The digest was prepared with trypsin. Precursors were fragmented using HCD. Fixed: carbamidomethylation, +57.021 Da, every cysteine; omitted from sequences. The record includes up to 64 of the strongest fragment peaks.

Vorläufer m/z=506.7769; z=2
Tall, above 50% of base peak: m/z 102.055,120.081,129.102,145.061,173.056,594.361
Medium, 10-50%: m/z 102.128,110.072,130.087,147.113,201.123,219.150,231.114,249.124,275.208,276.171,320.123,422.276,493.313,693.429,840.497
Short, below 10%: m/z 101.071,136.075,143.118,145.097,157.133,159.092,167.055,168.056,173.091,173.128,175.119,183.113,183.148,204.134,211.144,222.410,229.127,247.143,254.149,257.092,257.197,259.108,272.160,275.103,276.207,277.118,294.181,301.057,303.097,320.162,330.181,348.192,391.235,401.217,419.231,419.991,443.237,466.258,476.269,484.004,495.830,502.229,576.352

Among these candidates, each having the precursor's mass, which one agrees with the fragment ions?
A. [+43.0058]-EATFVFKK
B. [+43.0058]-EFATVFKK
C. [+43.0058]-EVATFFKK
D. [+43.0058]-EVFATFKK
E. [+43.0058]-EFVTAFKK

Select E ([+43.0058]-EFVTAFKK).

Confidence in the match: 99%
Assignments: 102.055: immonium E | 120.081: immonium F | 129.102: y1-H2O+ | 130.087: y1-NH3+ | 145.061: a1+ | 145.097: internal TA-CO | 147.113: y1+ | 173.056: b1+ | 173.091: internal TA | 173.128: internal VT-CO | 183.113: internal VT-H2O | 201.123: internal VT | 219.150: internal FV-CO | 247.143: internal FV | 254.149: internal VTA-H2O | 257.197: y2-H2O+ | 272.160: internal VTA | 275.208: y2+ | 276.171: internal FK | 320.123: b2+ | 320.162: internal TAF | 330.181: internal FVT-H2O | 348.192: internal FVT | 419.231: internal FVTA | 422.276: y3+ | 493.313: y4+ | 502.229: b4-H2O+ | 576.352: y5-H2O+ | 594.361: y5+ | 693.429: y6+ | 840.497: y7+